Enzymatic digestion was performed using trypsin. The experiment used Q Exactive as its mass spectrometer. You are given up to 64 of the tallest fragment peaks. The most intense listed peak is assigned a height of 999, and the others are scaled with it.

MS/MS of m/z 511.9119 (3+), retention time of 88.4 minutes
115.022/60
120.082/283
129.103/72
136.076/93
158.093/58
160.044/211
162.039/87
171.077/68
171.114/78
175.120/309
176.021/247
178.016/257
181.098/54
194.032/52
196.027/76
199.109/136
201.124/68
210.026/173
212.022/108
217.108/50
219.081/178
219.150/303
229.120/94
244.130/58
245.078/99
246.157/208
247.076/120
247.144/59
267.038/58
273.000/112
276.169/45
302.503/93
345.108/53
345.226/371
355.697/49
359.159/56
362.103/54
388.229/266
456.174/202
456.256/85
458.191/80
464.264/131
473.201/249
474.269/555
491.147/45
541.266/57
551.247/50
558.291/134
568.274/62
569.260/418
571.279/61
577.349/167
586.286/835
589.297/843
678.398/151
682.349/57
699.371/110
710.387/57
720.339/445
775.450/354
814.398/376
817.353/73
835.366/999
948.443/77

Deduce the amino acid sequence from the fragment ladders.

Given a precursor m/z of 511.9119 and a charge of 3+, the neutral mass equals 1532.714 Da.

Beginning at water plus a proton (19.018), read the y ions from the C-terminus:
y1 175.120: +156.102 = R
y2 246.157: +71.037 = A
y3 345.226: +99.069 = V
y4 474.269: +129.043 = E
y5 589.297: +115.028 = D
y6 720.339: +131.042 = M
y7 835.366: +115.027 = D
y8 948.443: +113.077 = L/I
Mass difference, last y ion to MH+: 585.28 = a stretch of undetermined residues

Reading from the N-terminal end, the b series starts at a proton (1.007):
b2 244.130: +243.123 = a gap consistent with D + K, or R + S
b3 359.159: +115.029 = D
b4 473.201: +114.042 = N
b5 586.286: +113.085 = L/I
b6 699.371: +113.085 = L/I
b7 814.398: +115.027 = D

The steps fix (243.123 Da)DNLLDMDEVAR, where a mass stands for residues that they leave open. L stands for leucine or isoleucine, which have the same mass.

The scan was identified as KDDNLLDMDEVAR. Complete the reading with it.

243.123 = KD (calculated 243.122)
Total: 1532.714 Da calculated, 1532.714 Da from the precursor.

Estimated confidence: very high, 99%
Fragment ions:
y1-17 158.09
b3-18^2 171.08
internal VA 171.11
y1 175.12
internal LD-28 201.12
internal DM-28 219.08
internal LD 229.12
b2 244.13
internal DE 245.08
y2 246.16
internal DM 247.08
internal DDN 345.11
y3 345.23
b3 359.16
internal DMD 362.10
b4-17 456.17
y4-18 456.26
internal DDNL 458.19
b4 473.20
y4 474.27
internal DMDE 491.15
a5 558.29
b5-18 568.27
b5-17 569.26
b5 586.29
y5 589.30
b6-17 682.35
b6 699.37
y6 720.34
b7 814.40
y7-18 817.35
y7 835.37
y8 948.44